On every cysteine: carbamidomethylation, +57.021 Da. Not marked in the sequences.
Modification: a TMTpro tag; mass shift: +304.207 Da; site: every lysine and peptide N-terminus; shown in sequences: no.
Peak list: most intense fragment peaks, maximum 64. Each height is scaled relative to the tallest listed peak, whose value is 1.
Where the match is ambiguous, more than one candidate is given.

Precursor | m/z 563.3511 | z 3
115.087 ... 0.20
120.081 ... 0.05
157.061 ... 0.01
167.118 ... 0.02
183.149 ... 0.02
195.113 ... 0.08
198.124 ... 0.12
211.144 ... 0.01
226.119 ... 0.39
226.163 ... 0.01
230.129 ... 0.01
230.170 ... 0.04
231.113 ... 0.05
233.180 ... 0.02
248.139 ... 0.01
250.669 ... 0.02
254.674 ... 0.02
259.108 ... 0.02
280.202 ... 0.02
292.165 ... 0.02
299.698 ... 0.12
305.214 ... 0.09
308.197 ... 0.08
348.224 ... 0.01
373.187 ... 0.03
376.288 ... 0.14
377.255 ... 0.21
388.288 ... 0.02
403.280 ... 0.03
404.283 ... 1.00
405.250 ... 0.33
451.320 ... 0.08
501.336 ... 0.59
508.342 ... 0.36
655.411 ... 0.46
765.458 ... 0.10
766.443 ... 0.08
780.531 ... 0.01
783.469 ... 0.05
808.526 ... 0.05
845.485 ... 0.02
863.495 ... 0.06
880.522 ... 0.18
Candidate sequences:
1. VPPPLPQFGK: 0.99
Modified residues: only the fixed ones
Elemental formula: C69[13C]14H132N14[15N]4O18
Bonds covered: 7 of 9
Protein match: Creatine kinase S-type, mitochondrial (CKMT2, P17540)
Position in protein: 409-418
Fragment ions: 451.320 -> y1 | 226.163 -> y1^2+ | 508.342 -> y2 | 254.674 -> y2^2+ | 655.411 -> y3 | 783.469 -> y4 | 880.522 -> y5 | 404.283 -> b1 | 501.336 -> b2 | 808.526 -> b5 | 765.458 -> y4-H2O | 766.443 -> y4-NH3 | 863.495 -> y5-NH3 | 376.288 -> a1 | 780.531 -> a5 | 167.118 -> int. PP-CO | 183.149 -> int. PL-CO | 195.113 -> int. PP | 198.124 -> int. PQ-CO | 211.144 -> int. PL | 226.119 -> int. PQ | 292.165 -> int. PPP | 308.197 -> int. PPL | 373.187 -> int. PQF | 405.250 -> int. PPPL | 120.081 -> Imm-F | 305.214 -> whole tag

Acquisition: Sampled organism(s): Homo sapiens. The proteins had been digested by trypsin. Data were collected on Q Exactive HF-X. The peak lists were processed by MaxQuant, which moves fragments of known charge to their 1+ m/z.